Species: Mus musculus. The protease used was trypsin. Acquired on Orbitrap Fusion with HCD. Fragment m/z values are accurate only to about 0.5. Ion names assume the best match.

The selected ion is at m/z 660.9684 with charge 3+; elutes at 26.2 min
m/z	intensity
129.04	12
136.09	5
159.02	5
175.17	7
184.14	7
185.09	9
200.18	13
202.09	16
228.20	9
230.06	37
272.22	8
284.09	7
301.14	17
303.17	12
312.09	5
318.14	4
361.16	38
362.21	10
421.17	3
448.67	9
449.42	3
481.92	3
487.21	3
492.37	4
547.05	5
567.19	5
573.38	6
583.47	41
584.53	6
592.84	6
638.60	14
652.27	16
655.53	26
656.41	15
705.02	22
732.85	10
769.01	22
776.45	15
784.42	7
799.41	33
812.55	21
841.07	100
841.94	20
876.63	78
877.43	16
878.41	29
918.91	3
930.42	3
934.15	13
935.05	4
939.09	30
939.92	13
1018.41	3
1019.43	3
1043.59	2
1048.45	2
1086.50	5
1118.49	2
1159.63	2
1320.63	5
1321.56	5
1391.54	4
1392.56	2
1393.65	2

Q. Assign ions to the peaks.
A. y1 +R 175.17, y2 +W 361.16, y6 784.42, y9++ +PRQ 583.47, y12++ +QNE 769.01, y13++ +S 812.55, y14++ +G 841.07, y15++ +A 876.63, y16++ +D 934.15, b2 +ND 230.06, b3 +A 301.14, b3-NH3 284.09, a2 202.09, b9-H2O++ or b9-NH3++ 448.67, y11++ or b13++ 705.02, imm W 159.02, y2 isotope 362.21

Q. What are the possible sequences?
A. NDAGSQNEPRQPNPDWR
Assignment confidence: confident, 99%
Alternatives: n/a

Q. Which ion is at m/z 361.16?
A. Assignment for m/z 361.16: y2, i.e. the last 2 residues (WR), charge 1+.

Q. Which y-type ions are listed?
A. y1, y2, y6, y9, y12, y13, y14, y15 and y16.

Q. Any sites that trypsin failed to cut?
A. Missed sites: 1, after R10.

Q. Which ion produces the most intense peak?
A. The ion y14++ accounts for m/z 841.07: the last 14 residues (GSQNEPRQPNPDWR), charge 2+.